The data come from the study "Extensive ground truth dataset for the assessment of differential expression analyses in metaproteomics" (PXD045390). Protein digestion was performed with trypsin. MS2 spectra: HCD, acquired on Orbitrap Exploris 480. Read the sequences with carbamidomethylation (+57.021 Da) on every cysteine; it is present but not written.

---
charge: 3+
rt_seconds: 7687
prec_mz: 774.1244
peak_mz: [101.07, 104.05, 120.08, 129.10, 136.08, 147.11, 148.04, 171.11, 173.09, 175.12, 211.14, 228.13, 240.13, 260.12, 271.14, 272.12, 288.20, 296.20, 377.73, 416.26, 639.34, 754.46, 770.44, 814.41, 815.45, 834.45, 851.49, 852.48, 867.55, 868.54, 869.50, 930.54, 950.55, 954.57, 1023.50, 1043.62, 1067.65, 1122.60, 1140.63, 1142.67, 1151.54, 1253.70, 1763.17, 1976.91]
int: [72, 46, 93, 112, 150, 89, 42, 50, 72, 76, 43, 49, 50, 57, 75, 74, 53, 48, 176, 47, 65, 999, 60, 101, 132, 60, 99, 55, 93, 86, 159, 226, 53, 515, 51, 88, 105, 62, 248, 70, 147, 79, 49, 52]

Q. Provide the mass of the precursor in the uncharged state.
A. The neutral mass is 2319.351 Da, from (m/z − 1.00728) × 3.

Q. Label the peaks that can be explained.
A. 101.07 [Q immonium], 171.11 [b2], 173.09 [internal TA], 175.12 [y1], 211.14 [internal LP], 272.12 [internal VGD], 288.20 [y2], 377.73 [y6++], 416.26 [y3], 639.34 [b8-H2O], 754.46 [y6], 770.44 [b9], 851.49 [b10-H2O], 867.55 [y7], 869.50 [b10], 950.55 [b11-H2O], 954.57 [y8], 1067.65 [y9], 1122.60 [b13-H2O], 1140.63 [b13], 1253.70 [b14]

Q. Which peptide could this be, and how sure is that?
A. LGTVGGTALVVGDLISLPIQQLR (almost certain)

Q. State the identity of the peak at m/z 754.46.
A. The m/z 754.46 peak is y6, meaning the last 6 residues (PIQQLR), charge 1+.